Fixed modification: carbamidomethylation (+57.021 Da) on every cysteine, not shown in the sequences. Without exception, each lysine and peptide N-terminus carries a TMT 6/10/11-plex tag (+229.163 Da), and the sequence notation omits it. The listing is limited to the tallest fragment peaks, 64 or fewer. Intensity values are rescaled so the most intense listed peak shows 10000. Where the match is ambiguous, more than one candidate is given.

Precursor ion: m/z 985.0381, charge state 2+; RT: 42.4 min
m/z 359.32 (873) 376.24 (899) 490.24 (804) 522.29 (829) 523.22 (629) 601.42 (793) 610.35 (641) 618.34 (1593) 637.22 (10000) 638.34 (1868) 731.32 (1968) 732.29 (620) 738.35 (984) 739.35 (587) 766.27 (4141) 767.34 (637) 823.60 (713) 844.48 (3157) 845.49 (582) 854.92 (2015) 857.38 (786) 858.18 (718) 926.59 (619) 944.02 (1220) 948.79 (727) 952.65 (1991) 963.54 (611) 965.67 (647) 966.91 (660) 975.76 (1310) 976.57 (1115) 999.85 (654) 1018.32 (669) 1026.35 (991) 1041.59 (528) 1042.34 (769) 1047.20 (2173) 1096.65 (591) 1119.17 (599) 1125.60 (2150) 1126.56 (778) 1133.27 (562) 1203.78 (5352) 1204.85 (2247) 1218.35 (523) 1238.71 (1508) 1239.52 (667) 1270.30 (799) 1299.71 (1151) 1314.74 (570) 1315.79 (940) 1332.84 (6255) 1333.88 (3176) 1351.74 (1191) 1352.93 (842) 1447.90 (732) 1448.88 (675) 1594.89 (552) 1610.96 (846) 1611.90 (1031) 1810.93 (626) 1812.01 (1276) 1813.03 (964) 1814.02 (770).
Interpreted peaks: 359.32: b1 or y1-17, 376.24: y1, 490.24: y2, 522.29: b2, 601.42: y3-17, 618.34: y3, 637.22: b3, 638.34: b3 iso1, 731.32: y4, 732.29: y4 iso1, 738.35: a4, 766.27: b4, 767.34: b4 iso1, 844.48: y5, 926.59: y6-17, 1026.35: b6, 1125.60: b7, 1126.56: b7 iso1, 1203.78: y8, 1204.85: y8 iso1, 1238.71: b8, 1239.52: b8 iso1, 1314.74: y9-18, 1315.79: y9-17, 1332.84: y9, 1333.88: y9 iso1, 1351.74: b9, 1352.93: b9 iso1, 1447.90: y10, 1448.88: y10 iso1, 1610.96: y11, 1611.90: y11 iso1
Potential peptides: {"EYDEPYVLLQNK": 0.99}
Chemical formula: C85[13C]8H143N17[15N]2O27 | Error: +0.3 ppm | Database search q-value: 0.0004 | Protein match: ATP-binding cassette sub-family C member 4 (ABCC4, O15439) | Residues: 1254-1265 | Species: Homo sapiens | Measured neutral mass: 1968.062 Da

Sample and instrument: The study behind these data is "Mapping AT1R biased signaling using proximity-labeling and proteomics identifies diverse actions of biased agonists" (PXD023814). The sample under study is from Homo sapiens. Conditions of this sample: material: cells (streptavidin-enriched proximity-labeled proteins); genotype: doxycycline-inducible AT1R-APEX overexpression; extract: biotin-streptavidin enrichment; method: TMT multiplexed labeling, Orbitrap. For digestion, trypsin was used. How were the ions fragmented? By CID. Fragments were measured at unit resolution, so match them within 0.5 m/z.